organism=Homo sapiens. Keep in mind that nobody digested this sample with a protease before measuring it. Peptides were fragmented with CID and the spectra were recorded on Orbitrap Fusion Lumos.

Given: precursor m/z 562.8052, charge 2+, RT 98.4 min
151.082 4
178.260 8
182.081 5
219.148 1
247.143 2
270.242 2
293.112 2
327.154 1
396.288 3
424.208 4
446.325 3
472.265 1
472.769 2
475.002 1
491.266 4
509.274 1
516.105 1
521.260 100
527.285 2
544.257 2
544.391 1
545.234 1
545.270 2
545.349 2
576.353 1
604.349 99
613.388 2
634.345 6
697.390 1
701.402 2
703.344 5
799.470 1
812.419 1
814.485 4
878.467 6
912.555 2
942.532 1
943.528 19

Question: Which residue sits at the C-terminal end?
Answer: Tyrosine, i.e. Y.

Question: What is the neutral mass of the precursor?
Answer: 1123.596 Da. Working: subtract the proton mass 1.00728 from the m/z, then multiply by 2.

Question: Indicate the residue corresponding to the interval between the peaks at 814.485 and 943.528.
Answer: The separation is 129.043, consistent with glutamate (E) at residue mass 129.043.

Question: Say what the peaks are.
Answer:
* 182.08 = y1 +Y
* 424.21 = y3 +LE
* 521.26 = y4 +P
* 634.35 = y5 +L
* 878.47 = y7 +PF
* 247.14 = b2 +FV
* 491.27 = b4 +PF
* 604.35 = b5 +L
* 701.40 = b6 +P
* 814.49 = b7 +L
* 943.53 = b8 +E
* 293.11 = y2-H2O
* 219.15 = a2
* 576.35 = a5
* 697.39 = int. PFLPLE

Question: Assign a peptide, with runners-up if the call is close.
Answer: FVPFLPLEY (prob. 0.99)

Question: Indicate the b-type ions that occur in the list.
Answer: b2, b4, b5, b6, b7 and b8.

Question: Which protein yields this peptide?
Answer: Torsin-1A (TOR1A, O14656), residues 266 to 274.

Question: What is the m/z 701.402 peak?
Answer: You are looking at b6 at m/z 701.402, which corresponds to the first 6 residues (FVPFLP), charge 1+.

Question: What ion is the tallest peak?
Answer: The peak at m/z 521.260 comes from y4, that is, the last 4 residues (PLEY), charge 1+.